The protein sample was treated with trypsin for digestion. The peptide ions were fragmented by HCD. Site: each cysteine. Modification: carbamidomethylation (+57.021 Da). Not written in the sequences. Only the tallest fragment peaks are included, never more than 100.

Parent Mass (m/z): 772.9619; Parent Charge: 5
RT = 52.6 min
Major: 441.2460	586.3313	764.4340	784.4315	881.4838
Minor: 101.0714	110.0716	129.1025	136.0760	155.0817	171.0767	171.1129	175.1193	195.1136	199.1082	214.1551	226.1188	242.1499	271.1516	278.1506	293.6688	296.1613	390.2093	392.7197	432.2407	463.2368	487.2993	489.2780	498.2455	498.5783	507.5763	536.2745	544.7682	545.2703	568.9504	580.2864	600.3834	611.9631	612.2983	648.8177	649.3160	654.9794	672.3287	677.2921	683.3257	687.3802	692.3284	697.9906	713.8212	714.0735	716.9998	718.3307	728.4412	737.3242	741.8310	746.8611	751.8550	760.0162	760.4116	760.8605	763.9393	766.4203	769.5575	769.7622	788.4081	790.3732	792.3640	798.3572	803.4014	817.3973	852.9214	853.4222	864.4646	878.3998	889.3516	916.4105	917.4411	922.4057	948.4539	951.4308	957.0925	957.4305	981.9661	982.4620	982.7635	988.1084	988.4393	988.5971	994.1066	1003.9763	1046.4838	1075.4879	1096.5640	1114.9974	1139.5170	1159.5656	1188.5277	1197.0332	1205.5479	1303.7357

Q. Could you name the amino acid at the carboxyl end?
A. That is arginine (R).

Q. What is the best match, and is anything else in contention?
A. NRPGLSYHYAHSHLAEEEGEDKEDSQPPTPVSQR (very high, 99%)

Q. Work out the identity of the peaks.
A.
175.1193	y1
390.2093	y3
489.2780	y4
586.3313	y5
293.6688	y5(2+)
687.3802	y6
784.4315	y7
392.7197	y7(2+)
881.4838	y8
441.2460	y8(2+)
271.1516	b2
788.4081	b7
463.2368	b8(2+)
544.7682	b9(2+)
1159.5656	b10
580.2864	b10(2+)
648.8177	b11(2+)
692.3284	b12(2+)
760.8605	b13(2+)
507.5763	b13(3+)
817.3973	b14(2+)
545.2703	b14(3+)
852.9214	b15(2+)
568.9504	b15(3+)
917.4411	b16(2+)
611.9631	b16(3+)
981.9661	b17(2+)
654.9794	b17(3+)
1046.4838	b18(2+)
697.9906	b18(3+)
716.9998	b19(3+)
1139.5170	b20(2+)
760.0162	b20(3+)
1197.0332	b21(2+)
798.3572	b21(3+)
922.4057	b24(3+)
951.4308	b25(3+)
994.1066	b26(3+)
766.4203	y7-H2O
864.4646	y8-NH3
432.2407	y8-H2O(2+)
683.3257	b12-H2O(2+)
751.8550	b13-H2O(2+)
1188.5277	b21-NH3(2+)
760.4116	a7
769.5575	prec-NH3(5+)
155.0817	int PG
171.1129	int GL
195.1136	int PP
199.1082	int PT
226.1188	int QP
278.1506	int PPT-H2O
296.1613	int PPT
101.0714	Imm-Q
110.0716	Imm-H
136.0760	Imm-Y
612.2983	b16(3+) iso1
649.3160	b11(2+) iso1
769.7622	prec-NH3(5+) iso1
853.4222	b15(2+) iso1
982.4620	b17(2+) iso1

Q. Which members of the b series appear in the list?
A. b2, b7, b8, b9, b10, b11, b12, b13, b14, b15, b16, b17, b18, b19, b20, b21, b24, b25 and b26.

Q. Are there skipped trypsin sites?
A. It contains 1, located after K22.